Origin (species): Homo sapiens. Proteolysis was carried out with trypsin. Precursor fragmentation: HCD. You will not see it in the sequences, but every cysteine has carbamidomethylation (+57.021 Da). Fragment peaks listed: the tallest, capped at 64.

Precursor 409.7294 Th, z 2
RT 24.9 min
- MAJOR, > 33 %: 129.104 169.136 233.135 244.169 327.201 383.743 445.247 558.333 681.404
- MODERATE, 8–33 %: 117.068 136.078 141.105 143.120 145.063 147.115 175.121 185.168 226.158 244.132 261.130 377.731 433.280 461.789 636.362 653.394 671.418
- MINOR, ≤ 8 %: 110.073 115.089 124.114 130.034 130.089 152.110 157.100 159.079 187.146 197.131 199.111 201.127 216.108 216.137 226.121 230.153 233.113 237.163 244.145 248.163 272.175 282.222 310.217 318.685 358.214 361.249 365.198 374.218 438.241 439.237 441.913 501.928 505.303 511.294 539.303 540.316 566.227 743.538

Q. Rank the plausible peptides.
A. M[+15.9949]ILSNPK (very high)

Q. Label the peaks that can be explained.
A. 129.10: y1-H2O, 130.09: y1-NH3, 147.12: y1, 197.13: b2-CH4SO, 201.13: internal LS, 226.16: y2-H2O, 233.14: a2, 244.17: y2, 261.13: b2, 310.22: b3-CH4SO, 358.21: y3, 374.22: b3, 377.73: prec-CH4SO(2+), 445.25: y4, 511.29: b5-CH4SO, 558.33: y5, 671.42: y6

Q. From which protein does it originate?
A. N-alpha-acetyltransferase 16, NatA auxiliary subunit (NAA16, Q6N069), residues 35 to 41.

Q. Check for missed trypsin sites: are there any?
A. None.

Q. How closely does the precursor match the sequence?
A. m/z (calc) = 409.7257; error = +9.1 ppm.